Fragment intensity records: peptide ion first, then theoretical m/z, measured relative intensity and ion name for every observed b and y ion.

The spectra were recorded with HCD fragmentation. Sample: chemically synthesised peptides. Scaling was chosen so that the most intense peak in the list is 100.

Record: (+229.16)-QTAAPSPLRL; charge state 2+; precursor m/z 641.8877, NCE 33
288.203/6 <y2>
358.229/72 <b1>
459.276/36 <b2>
498.340/7 <y4>
530.314/41 <b3>
576.340/66 <b9++>
601.351/100 <b4>
682.425/56 <y6>
753.462/21 <y7>
785.435/63 <b6>
824.499/25 <y8>
925.547/50 <y9>
995.572/7 <b8>

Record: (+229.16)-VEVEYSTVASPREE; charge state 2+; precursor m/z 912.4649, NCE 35
148.060/25 <y1>
329.239/65 <b1>
458.281/100 <b2>
530.257/38 <y4>
557.350/48 <b3>
617.289/18 <y5>
686.392/74 <b4>
688.326/14 <y6>
774.417/30 <b12++>
787.394/10 <y7>
838.938/27 <b13++>
849.456/25 <b5>
888.442/16 <y8>
936.488/25 <b6>
975.474/24 <y9>
1037.535/27 <b7>
1136.604/11 <b8>
1138.537/45 <y10>
1207.641/20 <b9>
1267.580/23 <y11>
1294.673/16 <b10>
1366.649/18 <y12>
1495.691/18 <y13>

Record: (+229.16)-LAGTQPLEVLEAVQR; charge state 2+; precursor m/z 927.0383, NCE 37
175.119/41 <y1>
303.178/9 <y2>
343.254/80 <b1>
402.246/6 <y3>
414.291/50 <b2>
471.313/28 <b3>
473.283/50 <y4>
572.361/47 <b4>
602.326/10 <y5>
700.419/97 <b5>
715.410/15 <y6>
814.478/32 <y7>
910.556/16 <b7>
943.521/11 <y8>
1039.599/38 <b8>
1056.605/7 <y9>
1138.667/22 <b9>
1153.658/100 <y10>
1251.751/8 <b10>
1281.716/17 <y11>
1380.794/13 <b11>
1382.764/13 <y12>
1439.785/39 <y13>
1451.831/7 <b12>
1510.822/58 <y14>
1550.899/5 <b13>
1678.958/9 <b14>

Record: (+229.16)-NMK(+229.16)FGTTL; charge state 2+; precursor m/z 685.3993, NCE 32
233.150/9 <y2>
344.213/32 <b1>
475.254/14 <b2>
490.294/40 <b4++>
518.804/41 <b5++>
538.287/4 <y5>
569.328/100 <b6++>
619.852/91 <b7++>
832.512/6 <b3>
895.545/14 <y6>
1026.586/16 <y7>

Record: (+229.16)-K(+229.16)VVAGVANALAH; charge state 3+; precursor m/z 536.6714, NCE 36
156.077/72 <y1>
227.114/27 <y2>
294.218/2 <b1++>
340.198/3 <y3>
343.752/5 <b2++>
393.286/6 <b3++>
428.805/4 <b4++>
457.315/12 <b5++>
506.850/26 <b6++>
542.368/37 <b7++>
599.390/100 <b8++>
634.908/92 <b9++>
686.497/1 <b2>
691.450/13 <b10++>
726.969/6 <b11++>
785.565/1 <b3>
823.442/1 <y9>
856.602/2 <b4>
913.624/1 <b5>
1012.692/2 <b6>
1083.729/1 <b7>
1268.809/1 <b9>

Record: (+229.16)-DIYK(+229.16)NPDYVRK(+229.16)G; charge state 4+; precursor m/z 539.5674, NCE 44
295.203/2 <y3++>
344.737/3 <y4++>
345.197/50 <b1>
426.269/100 <y5++>
433.297/29 <y2>
458.281/32 <b2>
489.805/33 <b4++>
532.309/11 <y7++>
546.826/42 <b5++>
566.663/2 <y10+++>
574.991/2 <b10+++>
589.330/4 <y8++>
595.353/3 <b6++>
604.357/8 <y11+++>
621.345/15 <b3>
652.866/60 <b7++>
734.398/4 <b8++>
783.932/2 <b9++>
849.491/2 <y10++>
851.530/8 <y5>
966.557/2 <y6>
1063.610/6 <y7>
1177.653/3 <y8>

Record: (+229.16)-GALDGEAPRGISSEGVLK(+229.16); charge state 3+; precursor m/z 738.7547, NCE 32
376.276/22 <y1>
489.360/11 <y2>
548.801/11 <b9++>
586.340/67 <b4>
645.450/11 <y4>
686.411/11 <y11++>
721.930/78 <y12++>
772.404/33 <b6>
785.407/11 <b14++>
814.962/100 <y14++>
843.441/11 <b7>

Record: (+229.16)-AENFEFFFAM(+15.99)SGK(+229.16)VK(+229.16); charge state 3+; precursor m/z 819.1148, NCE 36
301.207/28 <b1>
376.276/59 <y1>
416.805/7 <y3++>
430.250/38 <b2>
445.315/43 <y4++>
475.344/29 <y2>
488.831/36 <y5++>
544.293/36 <b3>
562.349/8 <y6++>
597.868/7 <y7++>
671.402/8 <y8++>
691.361/36 <b4>
744.936/5 <y9++>
818.470/59 <y10++>
820.404/100 <b5>
832.602/7 <y3>
882.992/4 <y11++>
889.624/26 <y4>
956.526/3 <y12++>
967.472/98 <b6>
976.656/39 <y5>
991.000/5 <b13++>
1013.547/3 <y13++>
1040.534/8 <b14++>
1078.069/2 <y14++>
1114.541/64 <b7>
1123.691/9 <y6>
1194.728/8 <y7>
1261.609/24 <b8>
1332.646/18 <b9>
1341.797/5 <y8>
1488.865/3 <y9>

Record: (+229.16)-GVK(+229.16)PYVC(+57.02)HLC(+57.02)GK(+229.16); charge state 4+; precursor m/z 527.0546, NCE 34
297.168/8 <y3++>
353.710/7 <y4++>
372.263/12 <b3++>
376.276/6 <y1>
386.260/1 <b2>
420.789/2 <b4++>
422.239/8 <y5++>
433.297/37 <y2>
467.269/22 <b8+++>
502.254/2 <y6++>
502.321/23 <b5++>
504.964/10 <b9+++>
551.855/49 <b6++>
558.307/6 <b10+++>
593.328/91 <y3>
631.870/100 <b7++>
681.847/2 <y9++>
700.400/22 <b8++>
706.412/25 <y4>
756.942/1 <b9++>
843.471/3 <y5>
1262.733/2 <b7>

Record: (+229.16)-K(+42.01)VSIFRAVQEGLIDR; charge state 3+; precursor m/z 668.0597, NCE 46
175.119/100 <y1>
200.642/2 <b1++>
290.146/11 <y2>
293.692/5 <b3++>
400.276/40 <b1>
403.230/4 <y3>
499.344/22 <b2>
501.819/5 <b6++>
516.314/4 <y4>
537.337/3 <b7++>
573.336/25 <y5>
586.376/36 <b3>
586.871/8 <b8++>
650.901/6 <b9++>
699.460/23 <b4>
702.378/7 <y6>
715.422/13 <b10++>
743.933/19 <b11++>
752.418/3 <y13++>
801.952/4 <y14++>
830.437/11 <y7>
846.529/9 <b5>
929.505/8 <y8>
1000.542/12 <y9>

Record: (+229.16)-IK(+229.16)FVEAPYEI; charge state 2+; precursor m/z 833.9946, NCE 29
261.145/1 <y2>
343.254/3 <b1>
424.208/1 <y3>
521.261/25 <y4>
538.349/23 <b5++>
573.868/48 <b6++>
592.298/6 <y5>
622.394/13 <b7++>
700.512/2 <b2>
703.926/41 <b8++>
768.447/100 <b9++>
847.581/3 <b3>
946.649/6 <b4>
1075.692/17 <b5>
1146.729/34 <b6>
1324.735/2 <y9>
1406.845/3 <b8>